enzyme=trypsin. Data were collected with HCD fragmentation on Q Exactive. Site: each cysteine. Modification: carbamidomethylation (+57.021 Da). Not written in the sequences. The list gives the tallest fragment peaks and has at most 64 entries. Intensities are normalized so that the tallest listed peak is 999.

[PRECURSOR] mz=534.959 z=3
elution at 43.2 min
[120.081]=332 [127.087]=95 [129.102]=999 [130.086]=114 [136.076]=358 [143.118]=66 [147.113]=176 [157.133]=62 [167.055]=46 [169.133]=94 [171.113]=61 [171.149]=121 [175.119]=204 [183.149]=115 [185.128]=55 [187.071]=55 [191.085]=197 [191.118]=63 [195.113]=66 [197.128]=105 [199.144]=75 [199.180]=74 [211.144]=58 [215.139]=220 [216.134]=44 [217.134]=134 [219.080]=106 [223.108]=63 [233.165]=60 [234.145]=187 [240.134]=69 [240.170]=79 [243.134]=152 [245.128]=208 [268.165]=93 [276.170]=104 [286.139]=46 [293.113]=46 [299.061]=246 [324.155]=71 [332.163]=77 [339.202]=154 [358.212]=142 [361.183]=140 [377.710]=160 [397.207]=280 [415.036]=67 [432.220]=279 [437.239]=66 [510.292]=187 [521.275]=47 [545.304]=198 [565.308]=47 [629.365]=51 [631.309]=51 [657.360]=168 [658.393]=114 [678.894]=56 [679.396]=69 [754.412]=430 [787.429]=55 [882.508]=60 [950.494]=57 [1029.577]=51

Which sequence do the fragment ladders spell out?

The precursor ion (m/z 534.959, charge 3+) has a neutral mass of 1601.855 Da.

We read the y series from the C-terminus, starting from water plus a proton (19.018):
y1 147.113: +128.095 = K
y2 234.145: +87.032 = S
y3 397.207: +163.062 = Y
y4 510.292: +113.085 = L/I
y5 657.360: +147.068 = F
y6 754.412: +97.052 = P
y7 882.508: +128.096 = K
y8 1029.577: +147.069 = F
The last y ion falls 573.29 short of MH+, which corresponds to residues left unassigned

The b ions, taken from the N-terminus, build up from a proton (1.007):
b2 219.080: +218.073 = perhaps A + M(+15.99), or M + S (order unknown)
b3 332.163: +113.083 = L/I

Between the cleavages of b 332.163 and y 1029.577, by the precursor mass: 242.13 = perhaps E + L/I, or K + N (order unknown)

Combined: {218.073}L{242.13}FKPFLYSK. These steps give only the mass of each gap. L = Leu or Ile.

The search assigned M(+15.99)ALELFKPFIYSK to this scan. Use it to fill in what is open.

218.073 = M(+15.99)A (calculated 218.073)
242.13 = EL (calculated 242.127)
The whole peptide comes to 1601.853 Da, against 1601.855 measured.

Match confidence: confident
Identified fragments: 147.113 y1 | 234.145 y2 | 397.207 y3 | 510.292 y4 | 657.360 y5 | 754.412 y6 | 377.710 y6++ | 882.508 y7 | 1029.577 y8 | 219.080 b2 | 332.163 b3 | 129.102 y1-H2O | 130.086 y1-NH3 | 216.134 y2-H2O | 268.165 b3-CH4SO | 191.085 a2 | 358.212 internal PFI | 521.275 internal PFIY | 120.081 imm(F) | 136.076 imm(Y)